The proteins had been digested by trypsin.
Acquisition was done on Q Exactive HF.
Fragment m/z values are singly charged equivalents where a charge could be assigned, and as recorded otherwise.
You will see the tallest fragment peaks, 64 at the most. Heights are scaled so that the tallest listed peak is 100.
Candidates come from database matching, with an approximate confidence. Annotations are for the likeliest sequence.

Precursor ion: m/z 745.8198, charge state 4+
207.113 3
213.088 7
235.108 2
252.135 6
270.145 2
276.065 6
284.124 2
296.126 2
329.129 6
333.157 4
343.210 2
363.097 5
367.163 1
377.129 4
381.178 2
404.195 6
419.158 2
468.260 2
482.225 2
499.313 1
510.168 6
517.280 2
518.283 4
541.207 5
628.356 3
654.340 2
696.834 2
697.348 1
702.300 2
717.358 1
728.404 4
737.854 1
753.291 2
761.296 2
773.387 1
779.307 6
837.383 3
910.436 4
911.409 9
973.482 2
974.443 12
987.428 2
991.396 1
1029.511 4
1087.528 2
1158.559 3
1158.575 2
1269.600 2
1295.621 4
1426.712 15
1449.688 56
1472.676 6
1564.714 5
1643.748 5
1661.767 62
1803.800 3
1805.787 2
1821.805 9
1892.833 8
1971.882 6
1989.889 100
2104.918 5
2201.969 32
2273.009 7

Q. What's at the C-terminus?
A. R (arginine).

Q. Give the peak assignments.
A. y3 = 343.210, y4 = 499.313, y5 = 628.356, y10 = 1029.511, y11 = 1158.559, y12 = 1295.621, y13(2+) = 696.834, y14 = 1449.688, y15 = 1564.714, y16 = 1661.767, y17 = 1821.805, y17(2+) = 911.409, y18 = 1892.833, y19 = 1989.889, y20 = 2104.918, y21 = 2201.969, y22 = 2273.009, b2 = 235.108, b4 = 510.168, b7 = 779.307, y16-18 = 1643.748, y17-18 = 1803.800, y19-18 = 1971.882, b3-18 = 377.129, b7-18 = 761.296, a2 = 207.113, DP internal = 213.088, PTA-18 internal = 252.135, PTA internal = 270.145, C(cam)D internal = 276.065, APD internal = 284.124, PAC(cam) internal = 329.129, SC(cam)D internal = 363.097, PDGP internal = 367.163, APDP internal = 381.178, PTAPD internal = 482.225, PDPAC(cam) internal = 541.207

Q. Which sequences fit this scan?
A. FSC(cam)DPTAPDPAC(cam)PDGPHEAGGSEERPAR - firm, 99%

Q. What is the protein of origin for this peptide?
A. Mg-protoporphyrin IX chelatase (bchI, A0ABY3Z9N5), residues 65 to 92.

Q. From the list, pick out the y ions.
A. y3, y4, y5, y10, y11, y12, y13, y14, y15, y16, y17, y18, y19, y20, y21 and y22.